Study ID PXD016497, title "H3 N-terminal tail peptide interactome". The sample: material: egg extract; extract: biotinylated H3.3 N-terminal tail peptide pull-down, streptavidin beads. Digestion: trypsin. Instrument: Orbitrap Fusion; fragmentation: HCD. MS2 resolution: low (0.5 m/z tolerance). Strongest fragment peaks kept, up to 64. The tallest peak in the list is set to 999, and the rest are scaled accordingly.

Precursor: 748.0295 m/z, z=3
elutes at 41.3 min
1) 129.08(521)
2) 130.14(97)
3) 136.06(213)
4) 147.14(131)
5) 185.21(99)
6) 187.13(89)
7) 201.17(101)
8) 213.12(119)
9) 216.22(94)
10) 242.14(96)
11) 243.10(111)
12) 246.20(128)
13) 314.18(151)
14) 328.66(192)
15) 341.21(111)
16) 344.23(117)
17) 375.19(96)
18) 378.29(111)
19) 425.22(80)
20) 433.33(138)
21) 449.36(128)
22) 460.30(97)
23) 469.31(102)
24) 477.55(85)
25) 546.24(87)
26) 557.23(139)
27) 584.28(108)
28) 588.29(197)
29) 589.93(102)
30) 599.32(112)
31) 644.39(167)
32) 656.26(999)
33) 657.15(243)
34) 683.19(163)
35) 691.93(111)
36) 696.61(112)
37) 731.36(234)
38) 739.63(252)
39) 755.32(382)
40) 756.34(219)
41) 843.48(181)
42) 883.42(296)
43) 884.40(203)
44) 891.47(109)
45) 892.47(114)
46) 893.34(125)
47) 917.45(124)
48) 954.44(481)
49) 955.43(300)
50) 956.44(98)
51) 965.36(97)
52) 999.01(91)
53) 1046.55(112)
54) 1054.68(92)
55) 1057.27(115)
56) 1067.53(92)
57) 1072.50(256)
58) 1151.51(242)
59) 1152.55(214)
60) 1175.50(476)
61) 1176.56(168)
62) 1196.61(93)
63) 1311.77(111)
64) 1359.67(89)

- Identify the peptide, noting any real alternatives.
  KWELSSEGEEIAQVGSHEAR
Confidence in the match: high, 99%
Also possible: none in contention

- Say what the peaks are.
  656.26 is y6; 954.44 is y9; 1175.50 is b10; 755.32 is y7; 955.43 is y9+i; 883.42 is y8; 657.15 is y6+i; 731.36 is b6; 884.40 is y8+i; 588.29 is b10^2; 328.66 is y6^2; 843.48 is y16^2; 1176.56 is b10+i; 644.39 is b5; 557.23 is b4; 246.20 is y2; 917.45 is b8; 1046.55 is b9; 378.29 is y7^2; 691.93 is y13^2; 589.93 is y11-18^2; 375.19 is y3; 1196.61 is y11; 1067.53 is y10; 999.01 is b18^2; 1359.67 is b12